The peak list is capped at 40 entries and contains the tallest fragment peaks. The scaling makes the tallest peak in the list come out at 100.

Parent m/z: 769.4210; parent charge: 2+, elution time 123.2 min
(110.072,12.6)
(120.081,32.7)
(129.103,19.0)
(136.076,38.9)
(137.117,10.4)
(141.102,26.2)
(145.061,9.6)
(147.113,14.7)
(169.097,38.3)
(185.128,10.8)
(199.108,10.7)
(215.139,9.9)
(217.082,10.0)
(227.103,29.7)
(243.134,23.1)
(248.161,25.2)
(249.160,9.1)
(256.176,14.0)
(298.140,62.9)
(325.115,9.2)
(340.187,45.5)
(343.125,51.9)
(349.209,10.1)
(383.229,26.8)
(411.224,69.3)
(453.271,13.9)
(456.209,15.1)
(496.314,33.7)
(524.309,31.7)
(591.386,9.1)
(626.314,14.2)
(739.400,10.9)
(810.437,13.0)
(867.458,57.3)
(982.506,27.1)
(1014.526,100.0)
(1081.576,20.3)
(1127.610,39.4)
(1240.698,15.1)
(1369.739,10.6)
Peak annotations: 1014.526 is y9 | 411.224 is b4 | 298.140 is b3 | 867.458 is y8 | 340.187 is int PEL | 1127.610 is y10 | 136.076 is Y immonium | 169.097 is b2 | 496.314 is a5 | 120.081 is F immonium | 524.309 is b5 | 227.103 is int PE | 383.229 is a4 | 141.102 is a2 | 248.161 is y2 | 243.134 is int EL | 129.103 is y1-H2O | 1240.698 is y11 | 147.113 is y1 | 626.314 is y5 | 453.271 is int PELI | 810.437 is y7 | 739.400 is y6 | 185.128 is int AI | 199.108 is int PE-CO | 1369.739 is y12 | 349.209 is y3 | 215.139 is int EL-CO
Call: APELIFGAINYTTK
Probability: 0.99
Modifications: none | Mass error: +5.6 ppm | Intensity explained: 81% | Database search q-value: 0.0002

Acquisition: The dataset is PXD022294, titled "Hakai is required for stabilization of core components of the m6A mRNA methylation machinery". Material from Drosophila melanogaster was analysed. The digest was prepared with trypsin. Run on Q Exactive Plus, fragmented with HCD.